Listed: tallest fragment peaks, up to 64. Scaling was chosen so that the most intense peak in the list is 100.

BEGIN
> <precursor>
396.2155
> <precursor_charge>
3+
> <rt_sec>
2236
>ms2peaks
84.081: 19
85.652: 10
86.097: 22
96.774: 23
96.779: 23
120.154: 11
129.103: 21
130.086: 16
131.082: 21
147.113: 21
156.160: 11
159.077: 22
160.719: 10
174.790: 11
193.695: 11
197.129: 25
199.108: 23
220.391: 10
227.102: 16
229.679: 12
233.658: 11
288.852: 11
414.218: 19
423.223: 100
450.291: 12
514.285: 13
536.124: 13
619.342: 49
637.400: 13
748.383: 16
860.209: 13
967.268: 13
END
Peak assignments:
y1 147.113
y5 619.342
y6 748.383
y7++ 423.223
y1-H2O 129.103
y1-NH3 130.086
y7-H2O++ 414.218
immonium K-NH3 84.081
immonium L/I 86.097
Peptide call: ELVPETENKK
Posterior probability: 0.90
Could also be: none
Chemical formula: C51H87N13O19; Calculated mass: 1185.6241 Da; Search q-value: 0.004; Protein: FlaA locus 22.9 kDa protein (ylxF, P23454); Position in protein: 56-65; Organism: Bacillus subtilis

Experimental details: Species in the dataset: Escherichia coli and Bacillus subtilis subsp. subtilis 6051-HGW. Cell pellets lysed in SDS/DTT buffer at 95 °C, FASP tryptic digestion; 400-800 ng peptides on C18 precolumn and 50 cm PepMap C18 column, 140 min gradient, Q Exactive Plus, MS1 resolution 70,000, data-dependent MS/MS. Conditions of this sample: strain: ATCC 6051; material: cells; medium: Bacillus minimal medium with glucose; treatment: glucose-2-13C labeling; dose: 0% 13C2 glucose (natural abundance). Proteins were proteolysed with trypsin. Tandem mass spectra were obtained on Q Exactive Plus by means of HCD fragmentation.